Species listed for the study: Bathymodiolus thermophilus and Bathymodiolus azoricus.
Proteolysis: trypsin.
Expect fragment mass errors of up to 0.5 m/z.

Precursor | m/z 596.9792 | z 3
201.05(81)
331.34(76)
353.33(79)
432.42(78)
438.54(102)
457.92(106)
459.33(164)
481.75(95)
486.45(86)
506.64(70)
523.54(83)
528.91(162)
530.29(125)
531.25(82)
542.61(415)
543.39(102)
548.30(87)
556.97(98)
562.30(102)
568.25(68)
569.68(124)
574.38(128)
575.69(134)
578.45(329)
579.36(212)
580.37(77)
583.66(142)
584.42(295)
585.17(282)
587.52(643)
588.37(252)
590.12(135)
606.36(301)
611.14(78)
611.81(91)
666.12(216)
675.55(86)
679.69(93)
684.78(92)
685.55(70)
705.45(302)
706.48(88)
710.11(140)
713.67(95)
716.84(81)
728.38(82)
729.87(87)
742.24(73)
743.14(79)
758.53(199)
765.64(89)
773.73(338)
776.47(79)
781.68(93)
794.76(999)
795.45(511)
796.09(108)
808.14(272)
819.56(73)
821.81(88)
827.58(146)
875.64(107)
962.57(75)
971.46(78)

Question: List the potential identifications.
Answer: {"NELKDQVSGLVM(ox)QGVR": "99%"}

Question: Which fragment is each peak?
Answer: 542.61 [b10²⁺], 773.73 [y14²⁺], 705.45 [y6], 606.36 [y5], 808.14 [b15²⁺], 666.12 [b12²⁺], 758.53 [b14²⁺], 459.33 [y4], 827.58 [b7], 875.64 [y8], 457.92 [b8²⁺], 438.54 [y8²⁺], 481.75 [y9²⁺], 706.48 [y6 isotope], 729.87 [b13²⁺], 486.45 [b9²⁺], 728.38 [b6], 716.84 [y13²⁺], 353.33 [y6²⁺], 971.46 [b9], 331.34 [y3], 962.57 [y9]